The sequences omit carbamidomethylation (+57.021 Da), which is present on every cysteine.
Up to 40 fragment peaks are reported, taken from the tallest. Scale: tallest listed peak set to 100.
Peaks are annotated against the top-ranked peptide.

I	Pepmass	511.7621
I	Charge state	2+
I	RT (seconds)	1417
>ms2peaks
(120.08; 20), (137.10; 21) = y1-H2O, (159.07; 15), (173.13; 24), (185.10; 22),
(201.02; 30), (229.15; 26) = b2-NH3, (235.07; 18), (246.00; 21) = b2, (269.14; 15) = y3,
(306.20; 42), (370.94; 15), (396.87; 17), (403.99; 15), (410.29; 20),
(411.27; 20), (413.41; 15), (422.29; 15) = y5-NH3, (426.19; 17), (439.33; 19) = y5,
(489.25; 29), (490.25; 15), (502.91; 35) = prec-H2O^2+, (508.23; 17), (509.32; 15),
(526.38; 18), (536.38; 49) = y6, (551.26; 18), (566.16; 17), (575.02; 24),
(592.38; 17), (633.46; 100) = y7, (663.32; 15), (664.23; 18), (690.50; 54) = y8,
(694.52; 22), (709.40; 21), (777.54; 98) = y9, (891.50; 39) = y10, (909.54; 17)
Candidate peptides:
1. MNSGPPGLGGK(+8) (confidence 99%)
Mods: a heavy SILAC label on K11
Elemental formula: C36[13C]6H71N11[15N]2O14S
Calculated mass: 1021.5106 Da
Error: -0.9 ppm
Share of listed intensity explained: 47%
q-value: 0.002
Taxon: Homo sapiens
Neutral mass: 1021.510 Da
Residues whose order the peaks leave open: G7-L8, G9-K11

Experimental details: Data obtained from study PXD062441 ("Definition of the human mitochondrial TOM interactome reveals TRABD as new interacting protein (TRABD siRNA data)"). Material from Homo sapiens was analysed. Recorded for this sample: strain: HEK293 Flp-In T-REx; material: whole cell lysate; medium: SILAC DMEM high glucose with 10% dialyzed FBS; time: 72 h after siRNA transfection; silac mix: TRABD siRNA versus non-targeting siRNA. Protease for the digest: trypsin. MS/MS on Orbitrap Ascend, fragmentation by HCD. Fragment masses are of low resolution, good to about 0.5 m/z.